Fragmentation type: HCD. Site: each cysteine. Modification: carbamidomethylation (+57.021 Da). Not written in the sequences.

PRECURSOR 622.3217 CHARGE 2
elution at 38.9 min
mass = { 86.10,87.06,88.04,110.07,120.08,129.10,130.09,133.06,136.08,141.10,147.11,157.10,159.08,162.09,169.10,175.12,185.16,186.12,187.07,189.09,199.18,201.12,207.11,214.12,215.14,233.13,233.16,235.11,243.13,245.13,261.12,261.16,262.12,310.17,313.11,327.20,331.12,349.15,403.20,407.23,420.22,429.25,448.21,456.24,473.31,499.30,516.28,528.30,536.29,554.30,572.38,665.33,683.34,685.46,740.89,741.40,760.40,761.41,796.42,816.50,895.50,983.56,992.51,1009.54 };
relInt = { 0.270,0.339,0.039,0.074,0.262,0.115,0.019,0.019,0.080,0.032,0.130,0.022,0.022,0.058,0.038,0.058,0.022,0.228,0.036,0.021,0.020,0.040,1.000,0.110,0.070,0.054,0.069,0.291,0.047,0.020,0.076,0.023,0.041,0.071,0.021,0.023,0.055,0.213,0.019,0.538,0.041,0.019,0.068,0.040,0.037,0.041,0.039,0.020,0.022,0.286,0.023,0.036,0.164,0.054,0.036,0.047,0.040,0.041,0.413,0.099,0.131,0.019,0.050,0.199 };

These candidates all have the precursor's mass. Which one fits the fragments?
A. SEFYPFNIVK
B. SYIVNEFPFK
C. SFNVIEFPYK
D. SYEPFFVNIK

C, peptide SFNVIEFPYK. Matched b and y ions stand at 2 for A, 1 for B, 11 for C and 2 for D.

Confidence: 99%
Annotation: 207.11 [a2], 407.23 [y3], 796.42 [y6], 87.06 [N immonium], 235.11 [b2], 554.30 [y4], 86.10 [L/I immonium], 120.08 [F immonium], 186.12 [internal NV-CO], 349.15 [b3], 1009.54 [y8], 683.34 [y5], 895.50 [y7], 147.11 [y1], 129.10 [y1-H2O], 214.12 [internal NV], 136.08 [Y immonium], 261.12 [internal PY], 310.17 [y2], 215.14 [internal IE-CO], 448.21 [b4], 233.13 [internal PY-CO], 992.51 [y8-NH3], 243.13 [internal IE], 262.12 [internal FN], 420.22 [a4], 456.24 [internal NVIE], 665.33 [y5-H2O], 327.20 [internal NVI], 536.29 [y4-H2O], 245.13 [internal FP], 130.09 [y1-NH3]